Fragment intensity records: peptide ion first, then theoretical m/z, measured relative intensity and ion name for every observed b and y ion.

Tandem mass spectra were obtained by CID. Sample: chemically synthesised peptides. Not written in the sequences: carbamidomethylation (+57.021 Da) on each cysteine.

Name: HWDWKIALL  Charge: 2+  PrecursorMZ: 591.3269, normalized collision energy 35
| 245.1860 | 12 | y2
| 279.2047 | 2 | y5²⁺
| 313.1295 | 2 | b4²⁺
| 316.2231 | 4 | y3
| 324.1455 | 39 | b2
| 377.1770 | 2 | b5²⁺
| 429.3072 | 2 | y4
| 429.7578 | 2 | y7²⁺
| 433.7190 | 14 | b6²⁺
| 439.1725 | 17 | b3
| 469.2376 | 34 | b7²⁺
| 522.7975 | 9 | y8²⁺
| 525.7796 | 100 | b8²⁺
| 557.4021 | 6 | y5
| 625.2518 | 26 | b4
| 743.4814 | 18 | y6
| 753.3467 | 14 | b5
| 858.5084 | 37 | y7
| 866.4308 | 15 | b6
| 937.4679 | 23 | b7
| 1044.5876 | 25 | y8
| 1050.5520 | 3 | b8

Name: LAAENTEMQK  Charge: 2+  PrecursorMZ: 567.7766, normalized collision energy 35
| 185.1284 | 21 | b2
| 256.1656 | 9 | b3
| 275.1714 | 5 | y2
| 385.2082 | 12 | b4
| 406.2119 | 19 | y3
| 440.1975 | 2 | y7²⁺
| 475.7160 | 51 | y8²⁺
| 499.2511 | 7 | b5
| 511.2346 | 10 | y9²⁺
| 535.2545 | 23 | y4
| 600.2988 | 4 | b6
| 636.3021 | 20 | y5
| 729.3414 | 6 | b7
| 750.3451 | 49 | y6
| 860.3818 | 5 | b8
| 879.3876 | 35 | y7
| 950.4247 | 100 | y8
| 988.4404 | 11 | b9
| 1021.4619 | 12 | y9

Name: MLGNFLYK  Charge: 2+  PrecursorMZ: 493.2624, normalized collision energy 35
| 245.1318 | 19 | b2
| 302.1533 | 1 | b3
| 310.1761 | 4 | y2
| 423.2602 | 1 | y3
| 427.7422 | 2 | y7²⁺
| 570.3286 | 2 | y4
| 676.3487 | 2 | b6
| 684.3715 | 2 | y5
| 741.3930 | 100 | y6
| 839.4120 | 1 | b7
| 854.4771 | 22 | y7

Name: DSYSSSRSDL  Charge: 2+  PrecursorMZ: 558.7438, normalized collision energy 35
| 203.0663 | 8 | b2
| 247.1288 | 7 | y2
| 334.1609 | 7 | y3
| 366.1296 | 11 | b3
| 376.1827 | 1 | y7²⁺
| 392.1670 | 5 | b7²⁺
| 435.6830 | 11 | b8²⁺
| 453.1616 | 26 | b4
| 457.7143 | 61 | y8²⁺
| 490.2620 | 12 | y4
| 493.1965 | 86 | b9²⁺
| 501.2303 | 51 | y9²⁺
| 540.1936 | 85 | b5
| 577.2940 | 36 | y5
| 627.2256 | 8 | b6
| 664.3260 | 55 | y6
| 751.3581 | 100 | y7
| 783.3268 | 29 | b7
| 870.3588 | 15 | b8
| 914.4214 | 23 | y8
| 985.3857 | 29 | b9

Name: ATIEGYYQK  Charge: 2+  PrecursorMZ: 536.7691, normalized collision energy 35
| 173.0921 | 6 | b2
| 275.1714 | 3 | y2
| 286.1761 | 3 | b3
| 415.2187 | 30 | b4
| 438.2347 | 19 | y3
| 450.7267 | 94 | y7²⁺
| 472.2402 | 3 | b5
| 501.2505 | 10 | y8²⁺
| 601.2980 | 13 | y4
| 635.3035 | 10 | b6
| 658.3195 | 100 | y5
| 787.3621 | 81 | y6
| 798.3668 | 5 | b7
| 900.4462 | 52 | y7
| 926.4254 | 11 | b8

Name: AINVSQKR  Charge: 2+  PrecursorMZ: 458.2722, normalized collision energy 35
| 175.1190 | 15 | y1
| 185.1284 | 16 | b2
| 299.1714 | 25 | b3
| 303.2139 | 6 | y2
| 309.1901 | 2 | y5²⁺
| 366.2116 | 100 | y6²⁺
| 371.2163 | 17 | b7²⁺
| 398.2398 | 8 | b4
| 422.7536 | 18 | y7²⁺
| 431.2725 | 11 | y3
| 485.2718 | 1 | b5
| 518.3045 | 65 | y4
| 613.3304 | 3 | b6
| 617.3729 | 22 | y5
| 731.4158 | 54 | y6
| 741.4254 | 5 | b7

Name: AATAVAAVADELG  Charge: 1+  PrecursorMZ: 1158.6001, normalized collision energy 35
| 485.2718 | 1 | b6
| 556.3090 | 5 | b7
| 655.3774 | 12 | b8
| 674.3356 | 1 | y7
| 726.4145 | 10 | b9
| 745.3727 | 2 | y8
| 841.4414 | 7 | b10
| 970.4840 | 55 | b11
| 1083.5681 | 100 | b12
| 1087.5630 | 2 | y12

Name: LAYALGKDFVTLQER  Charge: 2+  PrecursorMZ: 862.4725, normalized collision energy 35
| 304.1616 | 3 | y2
| 348.1918 | 12 | b3
| 416.7318 | 2 | b8²⁺
| 419.2289 | 14 | b4
| 432.2201 | 7 | y3
| 490.2660 | 2 | b9²⁺
| 504.2614 | 7 | y8²⁺
| 532.3130 | 13 | b5
| 545.3042 | 13 | y4
| 568.3090 | 2 | y9²⁺
| 589.3344 | 5 | b6
| 590.3240 | 2 | b11²⁺
| 596.8196 | 6 | y10²⁺
| 646.3519 | 32 | y5
| 653.3617 | 7 | y11²⁺
| 688.8802 | 9 | y12²⁺
| 717.4294 | 5 | b7
| 745.4203 | 19 | y6
| 770.4119 | 39 | y13²⁺
| 775.4167 | 4 | b14²⁺
| 805.9305 | 11 | y14²⁺
| 832.4564 | 26 | b8
| 892.4887 | 43 | y7
| 979.5247 | 7 | b9
| 1007.5156 | 82 | y8
| 1078.5931 | 10 | b10
| 1135.6106 | 27 | y9
| 1179.6409 | 4 | b11
| 1192.6321 | 100 | y10
| 1292.7249 | 6 | b12
| 1305.7162 | 31 | y11
| 1376.7533 | 7 | y12
| 1420.7834 | 3 | b13
| 1539.8165 | 3 | y13
| 1549.8260 | 3 | b14

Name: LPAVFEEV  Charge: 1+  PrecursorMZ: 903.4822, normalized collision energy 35
| 282.1812 | 3 | b3
| 376.1714 | 4 | y3
| 381.2496 | 15 | b4
| 523.2399 | 7 | y4
| 528.3181 | 24 | b5
| 622.3083 | 9 | y5
| 657.3607 | 53 | b6
| 693.3454 | 2 | y6
| 786.4033 | 100 | b7
| 790.3981 | 14 | y7